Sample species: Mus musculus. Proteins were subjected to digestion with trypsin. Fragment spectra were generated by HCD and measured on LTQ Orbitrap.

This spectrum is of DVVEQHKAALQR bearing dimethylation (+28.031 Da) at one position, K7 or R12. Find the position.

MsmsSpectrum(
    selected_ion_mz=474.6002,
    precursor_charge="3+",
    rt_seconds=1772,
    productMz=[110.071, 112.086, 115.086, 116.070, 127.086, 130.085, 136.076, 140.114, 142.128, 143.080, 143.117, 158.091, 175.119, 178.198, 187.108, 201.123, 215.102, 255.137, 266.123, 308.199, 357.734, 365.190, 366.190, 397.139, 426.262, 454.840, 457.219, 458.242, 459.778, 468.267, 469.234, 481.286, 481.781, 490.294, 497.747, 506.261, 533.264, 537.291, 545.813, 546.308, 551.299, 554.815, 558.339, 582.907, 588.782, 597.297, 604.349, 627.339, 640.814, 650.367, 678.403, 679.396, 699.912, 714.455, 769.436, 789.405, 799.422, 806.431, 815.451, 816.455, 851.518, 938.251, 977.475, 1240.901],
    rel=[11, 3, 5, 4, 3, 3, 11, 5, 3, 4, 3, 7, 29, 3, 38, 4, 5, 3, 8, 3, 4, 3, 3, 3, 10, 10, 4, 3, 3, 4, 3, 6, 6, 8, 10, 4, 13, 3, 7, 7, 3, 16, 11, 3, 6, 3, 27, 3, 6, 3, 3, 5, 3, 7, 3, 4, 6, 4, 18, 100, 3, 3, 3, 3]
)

Compatible with y(1) at 175.119 and y(5) at 558.339: K7. Not compatible: R12. The modification is assigned to K7: DVVEQHK[Dimethyl]AALQR.

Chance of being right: 0.90
Interpreted peaks: 110.071 is immonium H, 112.086 is immonium R-NH3, 158.091 is y(1)-NH3, 175.119 is y(1), 187.108 is a(2), 215.102 is b(2), 357.734 is y(6)^2, 426.262 is y(7)^2, 481.781 is y(8)-NH3^2, 490.294 is y(8)^2, 545.813 is y(9)-H2O^2, 546.308 is y(9)-NH3^2, 551.299 is b(10)-H2O^2, 554.815 is y(9)^2, 558.339 is y(5), 604.349 is y(10)^2, 714.455 is y(6), 851.518 is y(7)